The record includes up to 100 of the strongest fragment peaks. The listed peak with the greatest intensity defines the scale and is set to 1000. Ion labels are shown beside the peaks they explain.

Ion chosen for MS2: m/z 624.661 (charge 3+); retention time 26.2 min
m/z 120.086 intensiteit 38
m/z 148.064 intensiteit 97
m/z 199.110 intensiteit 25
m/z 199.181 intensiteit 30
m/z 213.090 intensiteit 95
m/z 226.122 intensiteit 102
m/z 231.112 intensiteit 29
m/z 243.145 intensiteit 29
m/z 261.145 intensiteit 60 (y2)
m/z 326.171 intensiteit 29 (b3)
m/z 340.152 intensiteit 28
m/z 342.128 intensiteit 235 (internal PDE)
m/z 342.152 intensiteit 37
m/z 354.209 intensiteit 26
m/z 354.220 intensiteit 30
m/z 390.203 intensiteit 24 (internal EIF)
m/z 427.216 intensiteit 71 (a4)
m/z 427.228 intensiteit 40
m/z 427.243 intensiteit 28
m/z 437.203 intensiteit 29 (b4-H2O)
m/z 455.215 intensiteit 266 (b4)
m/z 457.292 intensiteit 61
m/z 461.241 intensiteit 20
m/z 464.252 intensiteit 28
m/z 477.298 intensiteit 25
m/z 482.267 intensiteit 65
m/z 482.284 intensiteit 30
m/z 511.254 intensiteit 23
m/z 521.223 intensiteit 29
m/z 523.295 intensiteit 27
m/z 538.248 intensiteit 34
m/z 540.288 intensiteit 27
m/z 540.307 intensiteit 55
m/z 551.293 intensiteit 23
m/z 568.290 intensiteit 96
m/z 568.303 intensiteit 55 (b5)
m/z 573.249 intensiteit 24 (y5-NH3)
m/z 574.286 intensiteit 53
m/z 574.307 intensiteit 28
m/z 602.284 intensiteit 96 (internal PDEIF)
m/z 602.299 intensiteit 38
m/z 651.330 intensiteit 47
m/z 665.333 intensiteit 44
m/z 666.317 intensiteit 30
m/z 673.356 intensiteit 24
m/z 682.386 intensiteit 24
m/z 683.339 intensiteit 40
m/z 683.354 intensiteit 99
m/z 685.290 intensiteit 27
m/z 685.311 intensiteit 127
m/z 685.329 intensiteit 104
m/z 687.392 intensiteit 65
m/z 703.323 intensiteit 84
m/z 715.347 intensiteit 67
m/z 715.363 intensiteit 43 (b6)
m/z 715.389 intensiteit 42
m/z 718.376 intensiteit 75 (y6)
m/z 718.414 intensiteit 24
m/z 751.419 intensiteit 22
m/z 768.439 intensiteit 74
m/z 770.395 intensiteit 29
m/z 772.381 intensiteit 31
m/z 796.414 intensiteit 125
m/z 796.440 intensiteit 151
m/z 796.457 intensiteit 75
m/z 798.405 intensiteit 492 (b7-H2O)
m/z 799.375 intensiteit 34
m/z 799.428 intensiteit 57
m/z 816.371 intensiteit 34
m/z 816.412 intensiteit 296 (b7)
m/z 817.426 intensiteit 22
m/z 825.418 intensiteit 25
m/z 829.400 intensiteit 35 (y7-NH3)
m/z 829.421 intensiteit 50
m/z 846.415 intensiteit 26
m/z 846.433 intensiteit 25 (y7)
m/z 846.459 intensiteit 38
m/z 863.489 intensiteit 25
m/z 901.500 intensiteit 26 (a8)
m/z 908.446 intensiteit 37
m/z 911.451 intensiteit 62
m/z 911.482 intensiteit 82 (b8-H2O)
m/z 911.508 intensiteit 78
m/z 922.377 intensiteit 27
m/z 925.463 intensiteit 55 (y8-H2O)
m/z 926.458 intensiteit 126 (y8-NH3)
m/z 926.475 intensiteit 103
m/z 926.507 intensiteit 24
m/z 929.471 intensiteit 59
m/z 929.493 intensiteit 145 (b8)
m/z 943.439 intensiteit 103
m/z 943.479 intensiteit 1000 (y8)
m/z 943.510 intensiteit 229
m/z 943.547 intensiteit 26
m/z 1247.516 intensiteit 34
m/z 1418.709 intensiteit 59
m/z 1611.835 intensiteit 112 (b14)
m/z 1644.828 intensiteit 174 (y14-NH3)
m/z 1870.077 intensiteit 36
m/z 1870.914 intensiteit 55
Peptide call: IPDEIFTIPQKQSNLE
Chance of being right: 0.99
Not ruled out: none
PTMs: none; Formula: C84H134N20O28; Calculated monoisotopic mass: 1870.9676 Da; Intensity explained: 48%; Bonds covered: 9 of 15; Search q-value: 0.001; Protein match: Macrophage-expressed gene 1 protein (MPEG1, Q2M385); Position in protein: 80-95; Precursor neutral mass: 1870.961 Da

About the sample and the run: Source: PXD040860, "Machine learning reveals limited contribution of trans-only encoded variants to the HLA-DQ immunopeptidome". Material from Homo sapiens was analysed. The experiment did not involve protease digestion of the sample. The experiment used TripleTOF 5600 as its mass spectrometer.